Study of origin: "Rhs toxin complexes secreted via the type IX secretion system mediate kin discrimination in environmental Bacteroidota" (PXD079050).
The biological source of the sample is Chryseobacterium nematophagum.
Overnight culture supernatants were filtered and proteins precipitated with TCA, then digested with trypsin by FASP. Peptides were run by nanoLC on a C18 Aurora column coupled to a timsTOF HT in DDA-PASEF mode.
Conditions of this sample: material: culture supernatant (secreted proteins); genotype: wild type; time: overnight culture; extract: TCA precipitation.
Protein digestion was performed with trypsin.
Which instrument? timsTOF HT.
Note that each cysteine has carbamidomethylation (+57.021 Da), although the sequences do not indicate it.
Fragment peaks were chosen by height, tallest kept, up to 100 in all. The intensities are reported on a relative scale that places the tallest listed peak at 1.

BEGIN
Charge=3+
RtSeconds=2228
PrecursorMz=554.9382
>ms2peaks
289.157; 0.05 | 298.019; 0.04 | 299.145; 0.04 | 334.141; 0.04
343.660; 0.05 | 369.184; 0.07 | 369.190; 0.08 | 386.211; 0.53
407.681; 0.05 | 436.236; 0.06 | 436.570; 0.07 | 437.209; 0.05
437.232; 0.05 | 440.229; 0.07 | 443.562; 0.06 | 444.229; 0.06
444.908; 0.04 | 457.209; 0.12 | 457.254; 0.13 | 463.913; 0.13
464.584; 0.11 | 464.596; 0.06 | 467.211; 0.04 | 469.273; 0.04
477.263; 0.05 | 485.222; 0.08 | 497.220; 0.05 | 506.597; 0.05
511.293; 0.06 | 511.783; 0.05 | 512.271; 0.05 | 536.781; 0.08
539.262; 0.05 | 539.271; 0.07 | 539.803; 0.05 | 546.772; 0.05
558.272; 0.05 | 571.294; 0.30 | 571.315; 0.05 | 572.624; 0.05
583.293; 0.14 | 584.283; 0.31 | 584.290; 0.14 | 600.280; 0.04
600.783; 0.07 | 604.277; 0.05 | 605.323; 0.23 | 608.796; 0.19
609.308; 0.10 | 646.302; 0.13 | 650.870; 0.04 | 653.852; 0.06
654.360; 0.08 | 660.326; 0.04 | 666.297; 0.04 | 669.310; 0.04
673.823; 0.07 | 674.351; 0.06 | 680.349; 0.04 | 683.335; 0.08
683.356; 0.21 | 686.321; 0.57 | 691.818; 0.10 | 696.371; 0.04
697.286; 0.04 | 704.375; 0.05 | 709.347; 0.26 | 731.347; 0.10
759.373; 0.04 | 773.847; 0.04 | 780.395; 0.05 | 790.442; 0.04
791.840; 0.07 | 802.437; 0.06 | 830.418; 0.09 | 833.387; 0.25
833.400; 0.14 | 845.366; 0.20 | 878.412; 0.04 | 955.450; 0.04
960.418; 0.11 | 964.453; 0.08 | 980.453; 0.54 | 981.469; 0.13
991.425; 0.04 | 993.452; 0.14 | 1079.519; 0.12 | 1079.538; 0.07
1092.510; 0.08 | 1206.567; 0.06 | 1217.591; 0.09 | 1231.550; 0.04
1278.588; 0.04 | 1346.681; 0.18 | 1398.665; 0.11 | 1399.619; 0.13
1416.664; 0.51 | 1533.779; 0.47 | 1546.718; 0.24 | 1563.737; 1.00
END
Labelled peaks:
289.16 → y2 +NR
386.21 → y3 +P
457.25 → y4 +A
571.29 → y5 +N
686.32 → y6 +D
343.66 → y6 2+
833.39 → y7 +F
980.45 → y8 +F
1079.52 → y9 +V
608.80 → y10 2+ +H
1416.66 → y12 +AE
1563.74 → y13 +F
584.28 → b5
683.36 → b6 +V
830.42 → b7 +F
1092.51 → b9 +FD
546.77 → b9 2+
1206.57 → b10 +N
369.19 → y3-NH3
440.23 → y4-NH3
600.28 → y10-NH3 2+
1398.67 → y12-H2O
1399.62 → y12-NH3
1546.72 → y13-NH3
773.85 → y13-NH3 2+
Proposed sequence: VFAEHVFFDNAPNR
Chance of being right: 99%
Alternative assignments: none
Mods: none; Elemental formula: C77H107N21O21; Precursor mass error: -1.4 ppm; Cleavages seen: 11 of 13; Protein: T9SS C-terminal target domain-containing protein (D1632_13500, A0A3M7L785); Residues: 127-140; Species: Chryseobacterium nematophagum